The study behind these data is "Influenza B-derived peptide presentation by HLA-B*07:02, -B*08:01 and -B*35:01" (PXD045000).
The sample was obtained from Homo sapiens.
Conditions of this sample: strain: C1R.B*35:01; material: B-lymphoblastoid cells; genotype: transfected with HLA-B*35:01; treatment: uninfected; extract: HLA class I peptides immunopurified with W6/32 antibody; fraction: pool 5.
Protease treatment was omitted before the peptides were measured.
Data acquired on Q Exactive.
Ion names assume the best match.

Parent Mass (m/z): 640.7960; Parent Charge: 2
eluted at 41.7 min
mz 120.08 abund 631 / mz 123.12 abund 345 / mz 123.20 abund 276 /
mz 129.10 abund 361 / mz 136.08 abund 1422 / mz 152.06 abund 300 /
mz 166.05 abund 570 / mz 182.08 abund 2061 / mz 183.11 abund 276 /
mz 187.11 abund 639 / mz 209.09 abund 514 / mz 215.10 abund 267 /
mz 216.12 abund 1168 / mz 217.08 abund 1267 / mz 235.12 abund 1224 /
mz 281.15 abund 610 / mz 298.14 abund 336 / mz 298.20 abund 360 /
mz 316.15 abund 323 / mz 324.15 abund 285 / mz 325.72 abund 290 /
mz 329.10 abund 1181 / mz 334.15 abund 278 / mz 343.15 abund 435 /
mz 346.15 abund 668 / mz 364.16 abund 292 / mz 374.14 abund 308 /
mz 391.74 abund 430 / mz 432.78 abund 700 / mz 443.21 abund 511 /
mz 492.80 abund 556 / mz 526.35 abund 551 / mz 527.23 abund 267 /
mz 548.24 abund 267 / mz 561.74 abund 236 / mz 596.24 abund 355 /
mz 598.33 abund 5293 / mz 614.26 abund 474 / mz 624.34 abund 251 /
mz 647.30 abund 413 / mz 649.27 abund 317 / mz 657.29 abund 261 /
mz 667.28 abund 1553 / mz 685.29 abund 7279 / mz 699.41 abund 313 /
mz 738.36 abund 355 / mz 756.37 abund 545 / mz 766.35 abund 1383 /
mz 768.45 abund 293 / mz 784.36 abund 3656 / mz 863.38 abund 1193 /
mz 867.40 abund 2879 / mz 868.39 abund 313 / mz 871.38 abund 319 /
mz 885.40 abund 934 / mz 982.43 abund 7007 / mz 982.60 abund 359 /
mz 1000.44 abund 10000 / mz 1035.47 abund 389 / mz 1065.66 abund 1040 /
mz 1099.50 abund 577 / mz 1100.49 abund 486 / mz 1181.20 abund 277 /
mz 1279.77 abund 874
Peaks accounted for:
182.08,y1 +Y
281.15,y2 +V
235.12,b2 +HP
364.16,b3 +E
527.23,b4 +Y
614.26,b5 +S
685.29,b6 +A
343.15,b6++
784.36,b7 +V
885.40,b8 +T
443.21,b8++
1000.44,b9 +D
1099.50,b10 +V
346.15,b3-H2O
596.24,b5-H2O
667.28,b6-H2O
334.15,b6-H2O++
766.35,b7-H2O
867.40,b8-H2O
982.43,b9-H2O
756.37,a7
187.11,internal-DV-CO
215.10,internal-DV
217.08,internal-TD
298.14,internal-VTD-H2O
316.15,internal-VTD
548.24,internal-PEYSA
647.30,internal-PEYSAV
136.08,imm(Y)
Ranking:
1. HPEYSAVTDVY (99%)
Chemical formula: C58H81N13O20
Calculated mass: 1279.5721 Da
Precursor mass error: +4.2 ppm
Matched intensity: 69%
Cleavages seen: 9 of 10
Protein match: Piezo-type mechanosensitive ion channel component 2 (PIEZO2, Q9H5I5)
Location: 2180-2190
Neutral mass: 1279.577 Da
Residues the ladder does not order: H1-P2